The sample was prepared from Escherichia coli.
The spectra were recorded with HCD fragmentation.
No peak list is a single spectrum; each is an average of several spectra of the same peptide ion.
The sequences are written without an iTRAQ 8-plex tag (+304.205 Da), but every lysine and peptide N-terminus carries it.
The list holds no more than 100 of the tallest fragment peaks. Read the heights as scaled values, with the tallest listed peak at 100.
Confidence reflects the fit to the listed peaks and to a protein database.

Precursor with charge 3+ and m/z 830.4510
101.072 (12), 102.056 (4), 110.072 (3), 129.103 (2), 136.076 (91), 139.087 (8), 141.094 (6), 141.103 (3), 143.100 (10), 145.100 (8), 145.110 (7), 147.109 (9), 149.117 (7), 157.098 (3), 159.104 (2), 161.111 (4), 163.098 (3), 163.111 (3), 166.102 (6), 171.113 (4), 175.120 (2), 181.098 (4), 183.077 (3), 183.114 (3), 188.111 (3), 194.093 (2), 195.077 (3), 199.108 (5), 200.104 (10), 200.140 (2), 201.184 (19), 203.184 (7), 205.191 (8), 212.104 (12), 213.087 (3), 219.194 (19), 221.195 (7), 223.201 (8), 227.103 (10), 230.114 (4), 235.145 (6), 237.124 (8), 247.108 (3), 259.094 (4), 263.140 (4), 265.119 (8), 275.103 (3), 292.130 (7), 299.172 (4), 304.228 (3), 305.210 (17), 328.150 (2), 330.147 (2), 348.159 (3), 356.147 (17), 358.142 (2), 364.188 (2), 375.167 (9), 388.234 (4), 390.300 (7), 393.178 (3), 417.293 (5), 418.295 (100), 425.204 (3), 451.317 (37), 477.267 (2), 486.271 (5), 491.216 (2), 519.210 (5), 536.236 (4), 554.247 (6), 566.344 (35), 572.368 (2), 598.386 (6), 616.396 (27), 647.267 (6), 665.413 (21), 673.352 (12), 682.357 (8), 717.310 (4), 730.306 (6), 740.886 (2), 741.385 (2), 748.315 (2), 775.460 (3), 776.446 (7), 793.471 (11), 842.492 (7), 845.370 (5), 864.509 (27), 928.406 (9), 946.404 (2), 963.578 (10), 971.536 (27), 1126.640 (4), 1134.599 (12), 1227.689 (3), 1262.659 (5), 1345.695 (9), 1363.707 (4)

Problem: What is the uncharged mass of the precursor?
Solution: 2488.331 Da, calculated as (m/z − 1.00728) × 3.

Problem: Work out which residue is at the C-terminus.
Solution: Lysine, K.

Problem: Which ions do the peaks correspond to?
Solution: 451.317 y1, 566.344 y2, 665.413 y3, 793.471 y4, 864.509 y5, 963.578 y6, 1126.640 y7, 1227.689 y8, 418.295 b1, 616.396 b3, 842.492 b5, 971.536 b6, 1134.599 b7, 1262.659 b8, 1363.707 b9, 775.460 y4-H2O, 776.446 y4-NH3, 388.234 y4-H2O²⁺, 598.386 b3-H2O, 1345.695 b9-H2O, 390.300 a1, 171.113 internal VA, 181.098 internal PT-H2O, 199.108 internal PT, 200.104 internal AQ, 212.104 internal QT-H2O, 227.103 internal PE, 230.114 internal QT, 235.145 internal YV-CO, 237.124 internal TY-CO, 247.108 internal TY-H2O, 259.094 internal EE, 263.140 internal YV, 265.119 internal TY, 292.130 internal YQ, 299.172 internal VAQ, 328.150 internal TPE, 356.147 internal PEE, 364.188 internal TYV, 375.167 internal YQT-H2O, 393.178 internal YQT, 425.204 internal PTPE, 519.210 internal PEEY, 554.247 internal PTPEE, 647.267 internal PEEYQ, 717.310 internal PTPEEY, 748.315 internal PEEYQT, 101.072 imm(Q), 102.056 imm(E), 136.076 imm(Y), 305.210 cleaved tag

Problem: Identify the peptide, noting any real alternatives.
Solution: LPTPEEYQTYVAQVDK (99%)

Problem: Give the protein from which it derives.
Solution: Aconitate hydratase B (acnB, P36683), residues 820 to 835.